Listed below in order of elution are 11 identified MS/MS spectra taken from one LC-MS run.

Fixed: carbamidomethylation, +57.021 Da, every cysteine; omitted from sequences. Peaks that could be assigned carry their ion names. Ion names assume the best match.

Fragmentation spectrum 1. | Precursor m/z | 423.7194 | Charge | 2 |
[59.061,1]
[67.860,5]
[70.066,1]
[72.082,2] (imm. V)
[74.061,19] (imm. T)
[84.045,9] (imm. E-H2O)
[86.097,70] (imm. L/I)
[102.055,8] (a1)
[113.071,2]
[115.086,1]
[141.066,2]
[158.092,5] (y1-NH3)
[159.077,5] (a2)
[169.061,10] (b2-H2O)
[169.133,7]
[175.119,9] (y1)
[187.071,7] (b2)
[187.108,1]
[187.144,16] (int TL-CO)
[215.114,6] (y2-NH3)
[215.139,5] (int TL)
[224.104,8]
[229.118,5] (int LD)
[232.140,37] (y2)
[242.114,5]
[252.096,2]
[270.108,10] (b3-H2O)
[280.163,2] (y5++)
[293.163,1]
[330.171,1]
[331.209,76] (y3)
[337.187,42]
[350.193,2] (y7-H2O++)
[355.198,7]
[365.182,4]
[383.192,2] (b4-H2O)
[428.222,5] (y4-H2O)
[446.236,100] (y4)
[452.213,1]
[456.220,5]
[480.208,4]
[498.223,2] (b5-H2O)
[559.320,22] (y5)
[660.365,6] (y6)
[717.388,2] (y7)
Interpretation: EGTLDVGR (99%)
PTMs: none; Mass error: -0.1 ppm; Explained intensity: 81%; Residues whose order the peaks leave open: none

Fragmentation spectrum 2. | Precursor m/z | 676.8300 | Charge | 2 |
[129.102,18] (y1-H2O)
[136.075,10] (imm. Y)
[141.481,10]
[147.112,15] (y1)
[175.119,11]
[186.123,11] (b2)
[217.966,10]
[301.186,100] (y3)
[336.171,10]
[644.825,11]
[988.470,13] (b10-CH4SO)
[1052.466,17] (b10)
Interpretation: KGEALGM[+15.9949]DYAPGK (90%)
PTMs: oxidation on M7; Mass error: +0.9 ppm; Explained intensity: 78%; Residues whose order the peaks leave open: K1-G2, E3-A10, P11-G12

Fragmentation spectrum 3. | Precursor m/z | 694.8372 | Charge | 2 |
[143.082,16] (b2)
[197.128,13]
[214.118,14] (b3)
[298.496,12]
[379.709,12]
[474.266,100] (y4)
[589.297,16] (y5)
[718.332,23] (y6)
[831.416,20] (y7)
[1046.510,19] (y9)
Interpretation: AAAETNLEDPTTR (99%)
PTMs: none; Mass error: +1.4 ppm; Explained intensity: 85%; Residues whose order the peaks leave open: T5-N6, P10-R13

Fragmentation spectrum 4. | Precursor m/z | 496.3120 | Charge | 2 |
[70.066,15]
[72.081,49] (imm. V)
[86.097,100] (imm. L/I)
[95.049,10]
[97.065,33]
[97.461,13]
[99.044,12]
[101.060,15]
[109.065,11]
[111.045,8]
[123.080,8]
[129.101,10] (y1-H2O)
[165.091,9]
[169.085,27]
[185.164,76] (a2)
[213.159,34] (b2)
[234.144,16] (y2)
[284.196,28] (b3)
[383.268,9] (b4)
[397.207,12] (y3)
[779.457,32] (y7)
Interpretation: LVAVLVYSK (99%)
PTMs: none; Mass error: -1.9 ppm; Explained intensity: 69%; Residues whose order the peaks leave open: L1-V2, L5-V6, S8-K9

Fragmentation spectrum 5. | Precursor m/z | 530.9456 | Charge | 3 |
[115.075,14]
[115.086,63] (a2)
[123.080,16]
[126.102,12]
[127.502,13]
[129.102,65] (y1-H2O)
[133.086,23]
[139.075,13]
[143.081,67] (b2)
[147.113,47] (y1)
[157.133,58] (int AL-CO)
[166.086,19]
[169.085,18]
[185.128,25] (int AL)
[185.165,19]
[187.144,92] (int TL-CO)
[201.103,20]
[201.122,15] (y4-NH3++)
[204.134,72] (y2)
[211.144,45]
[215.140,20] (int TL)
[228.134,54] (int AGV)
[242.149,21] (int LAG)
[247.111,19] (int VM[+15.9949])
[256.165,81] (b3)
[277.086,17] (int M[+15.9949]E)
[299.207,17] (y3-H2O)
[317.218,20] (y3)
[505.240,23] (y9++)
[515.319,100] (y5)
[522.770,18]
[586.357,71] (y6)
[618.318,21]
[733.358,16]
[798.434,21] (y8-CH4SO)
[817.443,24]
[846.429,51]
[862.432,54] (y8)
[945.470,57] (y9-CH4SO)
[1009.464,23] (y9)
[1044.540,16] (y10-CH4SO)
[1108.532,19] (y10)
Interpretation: AALAGVVM[+15.9949]EM[+15.9949]APTLGK (99%)
PTMs: oxidation on M8 and oxidation on M10; Mass error: -0.5 ppm; Explained intensity: 77%; Residues whose order the peaks leave open: A4-V6, E9-M10, P12-T13

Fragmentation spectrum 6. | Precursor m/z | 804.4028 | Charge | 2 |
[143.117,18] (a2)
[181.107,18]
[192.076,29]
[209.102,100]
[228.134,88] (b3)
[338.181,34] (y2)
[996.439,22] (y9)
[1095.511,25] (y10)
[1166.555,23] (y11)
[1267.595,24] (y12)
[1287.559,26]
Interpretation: AVGLTAVNGISDGDYR (90%)
PTMs: none; Mass error: -2.5 ppm; Explained intensity: 57%; Residues whose order the peaks leave open: A1-G3, N8-D14, Y15-R16

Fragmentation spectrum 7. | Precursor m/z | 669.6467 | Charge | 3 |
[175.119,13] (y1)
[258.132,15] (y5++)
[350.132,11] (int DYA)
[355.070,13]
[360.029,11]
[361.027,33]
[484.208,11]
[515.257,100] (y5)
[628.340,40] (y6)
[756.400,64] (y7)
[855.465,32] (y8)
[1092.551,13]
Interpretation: EDDGIDYAATTVQLPGGER (90%)
PTMs: none; Mass error: -2.3 ppm; Explained intensity: 77%; Residues whose order the peaks leave open: E1-T11, P15-E18

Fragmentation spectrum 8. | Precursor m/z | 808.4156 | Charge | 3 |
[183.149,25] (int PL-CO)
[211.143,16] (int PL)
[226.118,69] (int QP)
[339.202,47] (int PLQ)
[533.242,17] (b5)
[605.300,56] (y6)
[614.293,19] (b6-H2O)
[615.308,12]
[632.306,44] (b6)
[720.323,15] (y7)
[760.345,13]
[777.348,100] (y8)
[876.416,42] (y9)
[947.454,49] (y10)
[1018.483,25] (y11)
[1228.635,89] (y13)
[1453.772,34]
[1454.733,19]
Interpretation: NASIM[+15.9949]VPLQPQPLAAVGDSSAANR (90%)
PTMs: oxidation on M5; Mass error: -1.0 ppm; Explained intensity: 89%; Residues whose order the peaks leave open: N1-M5, P7-Q11, P12-L13, S19-R24

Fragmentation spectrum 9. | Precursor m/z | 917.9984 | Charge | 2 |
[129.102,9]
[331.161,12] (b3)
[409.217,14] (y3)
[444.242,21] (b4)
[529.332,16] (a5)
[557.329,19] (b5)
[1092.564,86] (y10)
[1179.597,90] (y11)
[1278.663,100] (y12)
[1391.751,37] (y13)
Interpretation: KSDIIVSPSILSADFSR (90%)
PTMs: none; Mass error: -0.8 ppm; Explained intensity: 98%; Residues whose order the peaks leave open: K1-D3, P8-D14, F15-R17

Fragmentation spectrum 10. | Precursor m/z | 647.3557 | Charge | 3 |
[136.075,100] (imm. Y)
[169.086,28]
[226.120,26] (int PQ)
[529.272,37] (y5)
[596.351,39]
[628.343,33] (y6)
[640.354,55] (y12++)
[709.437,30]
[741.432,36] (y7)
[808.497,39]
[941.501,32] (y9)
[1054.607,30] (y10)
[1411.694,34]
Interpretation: YGIVLDPQLEALVGTHSK (90%)
PTMs: none; Mass error: +2.0 ppm; Explained intensity: 67%; Residues whose order the peaks leave open: Y1-D6, P7-Q8, E10-A11, G14-K18

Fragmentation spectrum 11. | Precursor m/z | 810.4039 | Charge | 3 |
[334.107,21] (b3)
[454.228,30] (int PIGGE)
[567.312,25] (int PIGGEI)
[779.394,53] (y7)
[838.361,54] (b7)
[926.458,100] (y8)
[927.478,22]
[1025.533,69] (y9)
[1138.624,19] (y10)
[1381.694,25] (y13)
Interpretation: AM[+15.9949]DYVELPIGGEIVFGDEFLAK (90%)
PTMs: oxidation on M2; Mass error: +1.1 ppm; Explained intensity: 95%; Residues whose order the peaks leave open: A1-D3, Y4-L7, P8-I9, G10-E12, G16-K22

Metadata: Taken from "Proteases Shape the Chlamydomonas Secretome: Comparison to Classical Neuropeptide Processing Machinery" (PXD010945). The sample material stems from Chlamydomonas reinhardtii. Sample conditions: material: soluble secretome of mating gametes; extract: SDS-PAGE gel slice, tryptic digest. The digest was prepared with trypsin. Measurements were performed with Orbitrap Fusion as the instrument.